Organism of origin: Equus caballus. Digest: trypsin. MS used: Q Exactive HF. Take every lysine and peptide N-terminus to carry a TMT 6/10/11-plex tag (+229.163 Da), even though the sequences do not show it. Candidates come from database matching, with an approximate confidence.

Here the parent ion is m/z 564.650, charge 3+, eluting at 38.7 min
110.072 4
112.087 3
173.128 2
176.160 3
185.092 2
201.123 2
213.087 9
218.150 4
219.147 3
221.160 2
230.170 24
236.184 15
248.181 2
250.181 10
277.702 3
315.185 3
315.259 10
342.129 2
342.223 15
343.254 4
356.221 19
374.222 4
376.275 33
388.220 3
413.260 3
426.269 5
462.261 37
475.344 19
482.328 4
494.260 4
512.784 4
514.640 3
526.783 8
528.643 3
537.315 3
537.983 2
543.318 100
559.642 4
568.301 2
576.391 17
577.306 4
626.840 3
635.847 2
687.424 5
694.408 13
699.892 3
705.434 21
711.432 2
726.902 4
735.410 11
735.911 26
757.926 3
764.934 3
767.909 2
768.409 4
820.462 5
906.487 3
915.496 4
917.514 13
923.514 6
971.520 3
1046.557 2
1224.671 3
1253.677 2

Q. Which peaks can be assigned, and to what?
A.
  376.28 y1 +K
  475.34 y2 +V
  576.39 y3 +T
  705.43 y4 +E
  820.46 y5 +D
  917.51 y6 +P
  1046.56 y7 +E
  343.25 b1 +I
  250.18 b2^2 +R
  388.22 b4^2 +M(ox)E
  494.26 b6^2 +PD
  687.42 y4-18
  482.33 b2-17
  315.19 b3-17^2
  711.43 b4-64
  923.51 b6-64
  315.26 a1
  543.32 p-64^3
  342.13 internal-EPD
  112.09 R-17 immonium
  230.17 whole tag

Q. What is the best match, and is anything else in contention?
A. IRM(ox)EPDETVK 99%